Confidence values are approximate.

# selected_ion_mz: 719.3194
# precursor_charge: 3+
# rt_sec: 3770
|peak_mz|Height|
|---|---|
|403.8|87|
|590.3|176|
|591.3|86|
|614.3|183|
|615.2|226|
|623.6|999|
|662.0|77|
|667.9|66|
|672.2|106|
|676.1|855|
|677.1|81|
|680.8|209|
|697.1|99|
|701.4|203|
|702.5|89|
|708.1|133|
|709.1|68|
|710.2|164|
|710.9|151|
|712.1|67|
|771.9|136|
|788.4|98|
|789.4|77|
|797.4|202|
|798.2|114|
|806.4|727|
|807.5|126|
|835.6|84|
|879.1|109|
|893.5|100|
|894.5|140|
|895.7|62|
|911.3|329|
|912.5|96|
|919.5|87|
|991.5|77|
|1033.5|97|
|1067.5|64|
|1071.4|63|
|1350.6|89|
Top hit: VWNYFSNPDNISENDADR - 0.90
PTMs: none; Error: +5.6 ppm; Cleavages seen: 6 of 17; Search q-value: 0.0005; Source protein: Leucine--tRNA ligase (leuS, A0A1M6BID4); Protein positions: 636-653; Organism: Butyrivibrio fibrisolvens; Measured neutral mass: 2154.936 Da; Order not shown by the fragments: V1-N3, Y4-N7, P8-D9, S12-E13, N14-R18
Labelled peaks:
403.8  y7++
590.3  y5
591.3  y5 iso1
614.3  y11-H2O++
623.6  y11++
676.1  b11++
701.4  y6-H2O
702.5  y6-H2O iso1
788.4  y7-H2O or y14-H2O++
797.4  b6 or y14++
806.4  y7
807.5  y7 iso1
879.1  y15++
893.5  b7-H2O
911.3  b7
919.5  y8
1033.5  y9
1350.6  b11

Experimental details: Pellets sonicated, supernatant proteins enriched with StrataClean beads; SDS-PAGE lanes cut and in-gel digested (pairwise pellets: S-Trap plus basic pH RP fractionation). C18 nanoLC 100 min gradient, CID on LTQ Orbitrap, Orbitrap Velos Pro or Orbitrap Elite. The enzyme used for digestion was trypsin. Fragmentation: CID. MS2 resolution: low (0.5 m/z tolerance).